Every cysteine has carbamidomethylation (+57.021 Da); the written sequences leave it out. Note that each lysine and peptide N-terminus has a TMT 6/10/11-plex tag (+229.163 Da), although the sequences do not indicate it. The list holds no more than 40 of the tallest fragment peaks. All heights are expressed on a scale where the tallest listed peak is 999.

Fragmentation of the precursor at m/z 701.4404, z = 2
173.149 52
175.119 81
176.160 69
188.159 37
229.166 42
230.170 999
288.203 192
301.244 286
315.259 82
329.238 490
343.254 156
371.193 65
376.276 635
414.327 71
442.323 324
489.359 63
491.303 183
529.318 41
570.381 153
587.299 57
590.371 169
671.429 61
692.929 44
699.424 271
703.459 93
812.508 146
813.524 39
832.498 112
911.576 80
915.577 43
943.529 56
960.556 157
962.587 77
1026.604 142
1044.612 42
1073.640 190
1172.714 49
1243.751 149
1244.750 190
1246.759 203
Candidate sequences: {"VIQEIVDK": "99%"}
Modified residues: only the fixed ones
Formula: C58[13C]8H114N12[15N]2O18
Mass error: +1.3 ppm
Intensity explained: 74%
Bond coverage: 7 of 7
Measured neutral mass: 1400.866 Da
Fragment assignments: 230.170 is intact tag, 301.244 is a1, 329.238 is b1, 371.193 is internal IQE, 376.276 is y1, 414.327 is a2, 442.323 is b2, 491.303 is y2, 570.381 is b3, 590.371 is y3, 671.429 is a4, 692.929 is prec-NH3(2+), 699.424 is b4, 703.459 is y4, 812.508 is b5, 832.498 is y5, 911.576 is b6, 943.529 is y6-NH3, 960.556 is y6, 1026.604 is b7, 1073.640 is y7

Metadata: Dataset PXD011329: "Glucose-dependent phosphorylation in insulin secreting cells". Species: Rattus norvegicus. The sample: strain: INS-1E; material: cell lysate; medium: Krebs-Ringer bicarbonate HEPES buffer; multiplexed conditions: high glucose 16.7 mM and low glucose 2.5 mM at 5, 30 and 60 min. The proteins were cleaved with trypsin. MS instrument: LTQ Orbitrap Elite.